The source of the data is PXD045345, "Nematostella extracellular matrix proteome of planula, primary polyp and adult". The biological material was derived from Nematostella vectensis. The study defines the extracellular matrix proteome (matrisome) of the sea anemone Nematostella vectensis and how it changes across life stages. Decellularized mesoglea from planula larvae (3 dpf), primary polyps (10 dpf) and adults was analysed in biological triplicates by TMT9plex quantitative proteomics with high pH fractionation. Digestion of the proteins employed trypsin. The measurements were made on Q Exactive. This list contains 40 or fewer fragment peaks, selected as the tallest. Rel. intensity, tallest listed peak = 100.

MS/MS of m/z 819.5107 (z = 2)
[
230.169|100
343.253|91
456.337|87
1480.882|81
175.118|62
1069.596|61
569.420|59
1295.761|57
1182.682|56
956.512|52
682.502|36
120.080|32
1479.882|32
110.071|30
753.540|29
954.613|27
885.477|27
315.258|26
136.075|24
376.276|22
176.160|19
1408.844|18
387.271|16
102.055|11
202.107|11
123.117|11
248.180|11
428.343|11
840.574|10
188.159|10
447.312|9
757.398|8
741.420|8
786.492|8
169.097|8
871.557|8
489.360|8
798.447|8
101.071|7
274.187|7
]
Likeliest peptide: [TMT6plex]-LIILASGGPAELVR
ID confidence: 99%
Chemical formula: C72[13C]4H133N18[15N]O20; Monoisotopic mass: 1637.0079 Da; Error: -0.6 ppm; Cleavages seen: 11 of 13
Fragment matches:
102.055,immonium E
169.097,internal-PA
175.118,y(1)
230.169,whole tag
274.187,y(2)
315.258,a(1)
343.253,b(1)
387.271,y(3)
428.343,a(2)
456.337,b(2)
569.420,b(3)
682.502,b(4)
741.420,y(7)
753.540,b(5)
798.447,y(8)
840.574,b(6)
885.477,y(9)
954.613,b(8)
956.512,y(10)
1069.596,y(11)
1182.682,y(12)
1295.761,y(13)